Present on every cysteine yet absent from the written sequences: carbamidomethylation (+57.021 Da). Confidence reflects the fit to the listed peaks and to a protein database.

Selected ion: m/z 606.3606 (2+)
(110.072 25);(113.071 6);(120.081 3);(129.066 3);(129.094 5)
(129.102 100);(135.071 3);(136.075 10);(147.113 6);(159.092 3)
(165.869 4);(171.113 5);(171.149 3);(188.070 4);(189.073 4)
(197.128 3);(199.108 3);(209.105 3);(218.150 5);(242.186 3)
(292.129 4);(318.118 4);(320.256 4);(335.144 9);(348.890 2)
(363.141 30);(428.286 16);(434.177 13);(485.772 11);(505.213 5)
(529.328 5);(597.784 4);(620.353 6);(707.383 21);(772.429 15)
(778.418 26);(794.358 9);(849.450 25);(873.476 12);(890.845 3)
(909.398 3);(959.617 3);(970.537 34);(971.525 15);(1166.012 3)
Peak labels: y1-H2O = 129.102, y1 = 147.113, Imm-W = 159.092, y2 = 218.150, b2 = 242.186, y4 = 428.286, y9^2+ = 485.772, y5 = 529.328, y7 = 772.429, y8 = 873.476, y9 = 970.537
Putative peptide: IKPTGWTPIAK - 0.99
Theoretical neutral mass: 1210.7074 Da
Share of listed intensity explained: 44%
Bond coverage: 7 of 10
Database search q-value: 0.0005
Measured neutral mass: 1210.707 Da
Order taken from the database: I1-K2, G5-W6, P8-I9

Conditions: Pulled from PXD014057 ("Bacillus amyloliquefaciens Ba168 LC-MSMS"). Biological source: Bacillus amyloliquefaciens. Sample details: strain: Ba168 (CGMCC 6462); material: culture supernatant proteins; medium: inorganic nitrogen medium (glucose, ammonium sulfate); time: 72 h; extract: ammonium sulfate precipitate, tryptic digest. enzyme=trypsin. The mass spectrometer used for acquisition was Q Exactive.